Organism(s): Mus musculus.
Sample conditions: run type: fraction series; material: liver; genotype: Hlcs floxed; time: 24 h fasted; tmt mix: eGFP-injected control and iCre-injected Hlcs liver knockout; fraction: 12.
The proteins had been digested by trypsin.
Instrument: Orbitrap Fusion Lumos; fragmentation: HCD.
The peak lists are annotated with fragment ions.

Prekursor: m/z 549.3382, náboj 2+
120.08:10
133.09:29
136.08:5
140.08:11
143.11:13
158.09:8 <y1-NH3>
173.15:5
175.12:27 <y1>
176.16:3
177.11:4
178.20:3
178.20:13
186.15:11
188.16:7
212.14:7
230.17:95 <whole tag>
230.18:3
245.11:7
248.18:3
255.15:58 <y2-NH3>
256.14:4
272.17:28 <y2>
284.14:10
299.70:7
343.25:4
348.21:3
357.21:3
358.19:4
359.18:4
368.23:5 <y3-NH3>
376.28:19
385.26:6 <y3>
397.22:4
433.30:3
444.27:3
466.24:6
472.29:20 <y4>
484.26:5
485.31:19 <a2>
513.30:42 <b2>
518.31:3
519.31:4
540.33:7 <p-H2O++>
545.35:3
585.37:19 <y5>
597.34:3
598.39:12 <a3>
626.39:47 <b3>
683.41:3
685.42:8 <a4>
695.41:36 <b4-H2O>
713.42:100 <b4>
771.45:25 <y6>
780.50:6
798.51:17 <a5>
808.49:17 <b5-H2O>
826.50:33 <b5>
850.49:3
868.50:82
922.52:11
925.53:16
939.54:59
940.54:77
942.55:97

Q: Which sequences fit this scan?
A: {"[TMT6plex]-PWISLPR": 0.90}

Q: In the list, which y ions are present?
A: y1, y2, y3, y4, y5 and y6.

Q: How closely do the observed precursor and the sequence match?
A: Calculation gives m/z 549.3371, hence an error of +2.0 ppm.